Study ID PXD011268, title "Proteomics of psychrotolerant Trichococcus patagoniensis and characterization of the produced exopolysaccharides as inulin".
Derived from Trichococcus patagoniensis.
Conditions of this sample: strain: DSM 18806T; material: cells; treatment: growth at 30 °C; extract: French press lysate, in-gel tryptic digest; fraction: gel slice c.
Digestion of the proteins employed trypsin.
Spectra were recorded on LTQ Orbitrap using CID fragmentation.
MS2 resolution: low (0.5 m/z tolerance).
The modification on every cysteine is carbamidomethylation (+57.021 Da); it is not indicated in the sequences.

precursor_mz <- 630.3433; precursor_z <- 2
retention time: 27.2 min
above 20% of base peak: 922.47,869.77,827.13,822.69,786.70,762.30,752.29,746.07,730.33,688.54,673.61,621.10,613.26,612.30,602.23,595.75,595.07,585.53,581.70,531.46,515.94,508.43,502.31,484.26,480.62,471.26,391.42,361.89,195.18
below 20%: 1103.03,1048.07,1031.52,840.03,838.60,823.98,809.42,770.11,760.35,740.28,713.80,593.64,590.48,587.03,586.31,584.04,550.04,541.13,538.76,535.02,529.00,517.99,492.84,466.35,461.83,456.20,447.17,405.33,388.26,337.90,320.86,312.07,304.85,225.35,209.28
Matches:
1. SHIVAITFSER (98%)
PTMs: none | Molecular formula: C56H90N16O17 | Theoretical neutral mass: 1258.6670 Da | Share of listed intensity explained: 13% | Bond coverage: 5 of 10 | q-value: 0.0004 | Protein match: Pyruvate kinase (C8U37_10753, A0A2T5ILI6) | Neutral mass: 1258.672 Da | Order not shown by the fragments: V4-A5, I6-F8, S9-R11
Explained peaks: y3 (391.42), y6 (752.29), y8 (922.47), y8^2+ (461.83), y10^2+ (587.03), b2 (225.35), b5 (508.43), precursor-18^2+ (621.10)